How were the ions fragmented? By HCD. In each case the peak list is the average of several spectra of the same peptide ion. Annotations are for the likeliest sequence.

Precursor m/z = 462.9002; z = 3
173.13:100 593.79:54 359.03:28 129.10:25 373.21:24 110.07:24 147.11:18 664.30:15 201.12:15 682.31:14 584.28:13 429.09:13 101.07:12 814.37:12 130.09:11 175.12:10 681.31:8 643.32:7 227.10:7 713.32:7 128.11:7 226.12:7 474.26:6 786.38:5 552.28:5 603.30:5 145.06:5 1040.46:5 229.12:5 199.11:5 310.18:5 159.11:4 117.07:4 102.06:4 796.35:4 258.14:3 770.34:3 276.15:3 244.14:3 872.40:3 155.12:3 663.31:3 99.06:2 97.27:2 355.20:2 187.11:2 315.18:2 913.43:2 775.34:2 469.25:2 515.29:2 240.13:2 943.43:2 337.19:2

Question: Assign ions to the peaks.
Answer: 147.11 y1 +K, 276.15 y2 +E, 373.21 y3 +P, 187.11 y3^2+, 474.26 y4 +T, 603.30 y5 +E, 775.34 y7 +GD, 872.40 y8 +P, 943.43 y9 +A, 593.79 y11^2+ +SR, 643.32 y12^2+ +V, 201.12 b2 +TV, 515.29 b5 +SRA, 913.43 b9, 129.10 y1-H2O, 130.09 y1-NH3, 258.14 y2-H2O, 355.20 y3-H2O, 229.12 y4-NH3^2+, 173.13 a2, 199.11 int(TP), 226.12 int(APG), 227.10 int(PE), 244.14 int(SR), 315.18 int(SRA), 102.06 imm. E

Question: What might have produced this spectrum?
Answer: TVSRAPGDETPEK
Confidence: very strong
Competing matches: -

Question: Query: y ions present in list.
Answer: y1, y2, y3, y4, y5, y7, y8, y9, y11 and y12.

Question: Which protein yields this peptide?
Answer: Uncharacterized tRNA/rRNA methyltransferase YfiF (yfiF, P0AGJ5), residues 71 to 83.

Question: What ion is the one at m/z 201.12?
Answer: The m/z 201.12 peak is b2, meaning the first 2 residues (TV), charge 1+.